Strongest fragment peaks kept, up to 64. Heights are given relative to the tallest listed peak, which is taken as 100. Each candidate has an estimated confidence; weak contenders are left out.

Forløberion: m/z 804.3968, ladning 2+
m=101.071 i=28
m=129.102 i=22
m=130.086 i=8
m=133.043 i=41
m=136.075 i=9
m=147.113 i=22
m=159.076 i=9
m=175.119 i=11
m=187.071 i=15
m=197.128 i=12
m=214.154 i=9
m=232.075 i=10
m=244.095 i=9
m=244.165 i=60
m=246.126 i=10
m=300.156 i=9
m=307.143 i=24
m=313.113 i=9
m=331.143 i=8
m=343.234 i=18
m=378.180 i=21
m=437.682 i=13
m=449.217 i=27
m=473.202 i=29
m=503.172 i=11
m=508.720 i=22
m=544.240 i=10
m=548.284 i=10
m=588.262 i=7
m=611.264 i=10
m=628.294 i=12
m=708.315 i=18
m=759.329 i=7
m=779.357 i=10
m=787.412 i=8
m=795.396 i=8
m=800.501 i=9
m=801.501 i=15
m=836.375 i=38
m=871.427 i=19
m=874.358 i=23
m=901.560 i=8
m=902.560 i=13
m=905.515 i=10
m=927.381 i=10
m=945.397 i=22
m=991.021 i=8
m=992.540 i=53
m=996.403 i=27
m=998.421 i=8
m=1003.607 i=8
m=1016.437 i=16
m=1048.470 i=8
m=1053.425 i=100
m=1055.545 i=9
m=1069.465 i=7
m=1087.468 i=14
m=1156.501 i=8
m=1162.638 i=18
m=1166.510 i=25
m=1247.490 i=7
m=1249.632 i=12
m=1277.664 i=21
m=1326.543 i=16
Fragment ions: {"y1": 147.113, "y2": 244.165, "y3": 343.234, "y8": 905.515, "y9": 992.540, "y11": 1162.638, "y12": 1277.664, "b5": 503.172, "y1-18": 129.102, "y1-17": 130.086, "b3-18": 313.113, "precursor-18^2": 795.396, "imm. Q": 101.071}
Call: DSQDGISNTFSIVPK
ID confidence: very strong
Modifications: none
Chemical formula: C69H110N18O26
Calculated monoisotopic mass: 1606.7839 Da
Cleavages seen: 8 of 14
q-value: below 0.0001
Measured neutral mass: 1606.779 Da
Order not shown by the fragments: D1-Q3, N8-I12
Apparently also in the isolation window: QIADEAMDAAAC(cam)IGC(cam)GAC(cam)VAAC(cam)K, charge 3, m/z 805.01; its peaks: y2 307.143, y3 378.180, y4 449.217, y5 548.284, b6 628.294, y6 708.315, b7 759.329, y7 779.357, y8 836.375, b8 874.358, b9 945.397, y9 996.403, b10 1016.437, y10 1053.425, b11 1087.468, y11 1166.510, y12 1326.543

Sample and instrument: Cleaved with trypsin. Spectra were recorded on Orbitrap Exploris 480 using HCD fragmentation.